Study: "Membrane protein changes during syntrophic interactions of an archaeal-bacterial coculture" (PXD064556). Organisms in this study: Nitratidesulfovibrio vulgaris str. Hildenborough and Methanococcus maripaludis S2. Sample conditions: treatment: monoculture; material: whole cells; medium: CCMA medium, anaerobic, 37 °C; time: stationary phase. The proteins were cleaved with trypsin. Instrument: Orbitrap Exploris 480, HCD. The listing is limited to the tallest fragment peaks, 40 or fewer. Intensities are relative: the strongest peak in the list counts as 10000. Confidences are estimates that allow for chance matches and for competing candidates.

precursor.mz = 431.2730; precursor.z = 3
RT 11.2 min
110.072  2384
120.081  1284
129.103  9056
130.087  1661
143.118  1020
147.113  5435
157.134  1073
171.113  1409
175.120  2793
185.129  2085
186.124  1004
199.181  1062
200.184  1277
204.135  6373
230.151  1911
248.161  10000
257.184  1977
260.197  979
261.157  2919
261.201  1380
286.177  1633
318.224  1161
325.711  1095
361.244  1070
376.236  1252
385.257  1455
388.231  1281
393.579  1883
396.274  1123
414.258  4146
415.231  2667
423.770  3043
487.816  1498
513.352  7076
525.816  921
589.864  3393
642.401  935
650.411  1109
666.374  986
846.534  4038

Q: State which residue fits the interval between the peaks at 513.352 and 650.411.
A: Gap of 137.059 observed, consistent with residue mass 137.059 for histidine (H).

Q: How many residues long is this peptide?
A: A total of 11 residues.

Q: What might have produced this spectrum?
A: LGFKPVHPIRK
Est. probability: 99%

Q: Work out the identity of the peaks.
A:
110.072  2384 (immonium H)
120.081  1284 (immonium F)
129.103  9056 (y1-18)
130.087  1661 (y1-17)
143.118  1020 (a2)
147.113  5435 (y1)
157.134  1073 (none)
171.113  1409 (b2)
175.120  2793 (none)
185.129  2085 (none)
186.124  1004 (none)
199.181  1062 (none)
200.184  1277 (none)
204.135  6373 (none)
230.151  1911 (none)
248.161  10000 (none)
257.184  1977 (none)
260.197  979 (none)
261.157  2919 (none)
261.201  1380 (none)
286.177  1633 (none)
318.224  1161 (none)
325.711  1095 (y5^2+)
361.244  1070 (none)
376.236  1252 (none)
385.257  1455 (none)
388.231  1281 (none)
393.579  1883 (y10^3+)
396.274  1123 (none)
414.258  4146 (none)
415.231  2667 (none)
423.770  3043 (y7^2+)
487.816  1498 (y8^2+)
513.352  7076 (y4)
525.816  921 (none)
589.864  3393 (y10^2+)
642.401  935 (b6)
650.411  1109 (y5)
666.374  986 (none)
846.534  4038 (y7)